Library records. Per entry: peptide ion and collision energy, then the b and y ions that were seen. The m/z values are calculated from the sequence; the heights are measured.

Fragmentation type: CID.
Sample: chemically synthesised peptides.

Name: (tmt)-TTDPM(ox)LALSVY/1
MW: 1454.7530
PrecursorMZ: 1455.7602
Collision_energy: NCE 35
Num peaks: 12
432.266 2 b2
547.292 100 b3
644.345 2 b4
791.381 6 b5
812.422 6 y7
904.465 16 b6
909.475 28 y8
975.502 41 b7
1024.502 47 y9
1088.586 65 b8
1175.618 41 b9
1274.686 69 b10

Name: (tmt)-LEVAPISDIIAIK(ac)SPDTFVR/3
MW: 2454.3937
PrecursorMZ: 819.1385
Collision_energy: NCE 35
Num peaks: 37
274.187 3 y2
343.254 3 b1
421.256 4 y3
496.264 1 y8++
522.303 22 y4
552.806 6 y9++
571.365 4 b3
588.325 7 y10++
637.330 6 y5
642.402 25 b4
644.867 6 y11++
701.409 4 y12++
734.383 100 y6
739.455 4 b5
758.922 6 y13++
802.438 7 y14++
852.539 10 b6
861.516 49 b14++
907.507 3 y16++
939.571 3 b7
943.025 1 y17++
967.556 3 b16++
991.521 35 y8
992.559 19 y18++
1018.080 7 b17++
1054.598 17 b8
1057.081 7 y19++
1091.614 3 b18++
1104.605 17 y9
1141.148 11 b19++
1167.682 8 b9
1175.642 10 y10
1280.766 14 b10
1288.726 1 y11
1351.803 15 b11
1464.887 10 b12
1634.993 1 b13

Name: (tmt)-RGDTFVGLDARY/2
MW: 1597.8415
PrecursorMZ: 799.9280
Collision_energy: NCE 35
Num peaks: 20
386.271 6 b1
409.219 65 y3
443.293 1 b2
524.246 2 y4
558.320 22 b3
595.822 13 b9++
631.341 3 b10++
637.330 1 y5
659.367 3 b4
694.352 3 y6
709.391 27 b11++
905.504 2 b6
940.489 2 y8
962.526 1 b7
1041.536 28 y9
1075.610 3 b8
1156.563 2 y10
1190.637 100 b9
1213.585 6 y11
1261.674 2 b10

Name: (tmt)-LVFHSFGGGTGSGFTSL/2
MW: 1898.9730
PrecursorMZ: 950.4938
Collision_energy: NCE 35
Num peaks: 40
320.182 1 y3
343.254 7 b1
442.323 15 b2
467.250 2 y4
524.271 1 y5
537.800 4 b8++
566.311 7 b9++
589.391 23 b3
611.304 3 y6
616.835 9 b10++
645.346 12 b11++
656.302 2 y14++
668.325 8 y7
688.862 23 b12++
717.372 46 b13++
726.450 42 b4
729.836 1 y15++
769.373 8 y8
779.370 12 y16++
790.907 100 b14++
813.482 30 b5
826.394 8 y9
841.430 50 b15++
883.416 5 y10
884.946 65 b16++
940.437 5 y11
960.550 15 b6
1017.572 22 b7
1074.593 17 b8
1087.505 9 y12
1131.615 18 b9
1174.537 11 y13
1232.662 15 b10
1289.684 10 b11
1311.596 8 y14
1376.716 8 b12
1433.737 4 b13
1458.665 5 y15
1557.733 3 y16
1580.806 4 b14

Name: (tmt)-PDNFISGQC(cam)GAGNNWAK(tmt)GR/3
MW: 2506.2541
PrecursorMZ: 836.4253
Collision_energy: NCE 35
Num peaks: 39
295.203 1 y3++
330.721 3 y4++
423.761 7 y5++
442.250 66 b2
480.782 5 y6++
537.804 3 y7++
556.293 14 b3
566.315 7 y8++
589.398 5 y3
601.833 5 y9++
630.344 11 y10++
660.435 12 y4
703.361 33 b4
710.359 18 y11++
774.389 8 y12++
802.899 38 y13++
816.445 51 b5
846.515 25 y5
903.477 38 b6
960.499 16 b7
976.492 21 y16++
1033.513 100 y17++
1074.601 5 y7
1088.557 22 b8
1091.026 7 y18++
1131.622 23 y8
1138.568 15 b17++
1167.078 55 b18++
1202.659 4 y9
1248.588 5 b9
1259.681 11 y10
1305.609 3 b10
1376.647 8 b11
1419.711 5 y11
1433.668 3 b12
1547.711 4 b13
1604.791 3 y13
1661.754 1 b14
1691.823 5 y14